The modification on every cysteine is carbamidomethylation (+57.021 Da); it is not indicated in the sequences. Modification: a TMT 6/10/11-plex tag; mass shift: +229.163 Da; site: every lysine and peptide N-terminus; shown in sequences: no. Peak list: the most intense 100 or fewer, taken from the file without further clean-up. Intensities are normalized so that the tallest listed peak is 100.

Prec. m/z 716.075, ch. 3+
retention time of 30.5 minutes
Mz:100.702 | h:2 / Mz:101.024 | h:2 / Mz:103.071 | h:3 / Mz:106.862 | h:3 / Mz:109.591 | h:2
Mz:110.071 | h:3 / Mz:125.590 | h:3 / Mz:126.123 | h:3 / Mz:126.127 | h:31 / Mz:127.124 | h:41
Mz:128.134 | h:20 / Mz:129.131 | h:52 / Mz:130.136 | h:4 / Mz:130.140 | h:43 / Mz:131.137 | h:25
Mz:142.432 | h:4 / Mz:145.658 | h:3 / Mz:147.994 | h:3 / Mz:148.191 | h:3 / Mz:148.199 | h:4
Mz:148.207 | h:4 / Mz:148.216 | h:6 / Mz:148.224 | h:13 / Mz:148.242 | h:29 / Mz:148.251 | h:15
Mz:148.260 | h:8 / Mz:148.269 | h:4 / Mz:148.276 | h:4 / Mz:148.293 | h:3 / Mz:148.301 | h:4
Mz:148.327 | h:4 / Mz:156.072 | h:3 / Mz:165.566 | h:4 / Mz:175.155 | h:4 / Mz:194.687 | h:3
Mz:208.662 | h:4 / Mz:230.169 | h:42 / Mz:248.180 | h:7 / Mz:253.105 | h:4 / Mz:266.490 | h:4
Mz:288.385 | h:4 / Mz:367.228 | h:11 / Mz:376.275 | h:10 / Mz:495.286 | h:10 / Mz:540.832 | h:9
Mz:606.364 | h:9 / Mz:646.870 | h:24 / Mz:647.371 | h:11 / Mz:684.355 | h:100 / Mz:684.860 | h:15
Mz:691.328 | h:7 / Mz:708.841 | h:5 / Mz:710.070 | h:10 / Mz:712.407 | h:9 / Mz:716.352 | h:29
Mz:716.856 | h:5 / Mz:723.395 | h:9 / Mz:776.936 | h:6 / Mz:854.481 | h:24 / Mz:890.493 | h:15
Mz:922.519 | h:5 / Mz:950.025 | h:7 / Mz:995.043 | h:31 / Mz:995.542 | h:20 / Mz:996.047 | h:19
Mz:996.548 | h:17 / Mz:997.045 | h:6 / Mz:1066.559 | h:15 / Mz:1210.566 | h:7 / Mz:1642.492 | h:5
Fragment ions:
  376.275 y1 +K
  606.364 y3 +TE
  854.481 y5 +TF
  1066.559 y7 +PD
  712.407 y8^2+ +K
  776.936 y9^2+ +E
  890.493 y11^2+ +QV
  367.228 b1 +H
  495.286 b2 +Q
  723.395 b4 +VE
  540.832 b5^2+ +K
  646.870 b7^2+ +PD
  710.070 prec-H2O^3+
  110.071 imm(H)
  230.169 intact tag
  126.123 tag reporter
  126.127 tag reporter
  127.124 tag reporter
  128.134 tag reporter
  129.131 tag reporter
  130.136 tag reporter
  130.140 tag reporter
  131.137 tag reporter
  647.371 b7^2+ isotope
Top candidate: HQVEKPDTFTEK (99%)
Molecular formula: C88[13C]12H159N20[15N]3O28
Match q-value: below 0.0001
Source protein: Vacuolar protein sorting 13 homolog A (VPS13A, A0ABI7YWS2)
Organism: Felis catus
Order taken from the database: P6-D7, T8-F9, T10-E11

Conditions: The origin of the sample is Felis catus. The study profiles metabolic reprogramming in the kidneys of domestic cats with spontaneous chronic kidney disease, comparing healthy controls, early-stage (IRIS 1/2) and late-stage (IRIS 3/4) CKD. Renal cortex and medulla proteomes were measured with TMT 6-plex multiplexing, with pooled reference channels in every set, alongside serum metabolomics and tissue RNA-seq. The sample: material: kidney cortex. Digestion of the proteins employed trypsin. The instrument was Orbitrap Fusion Lumos.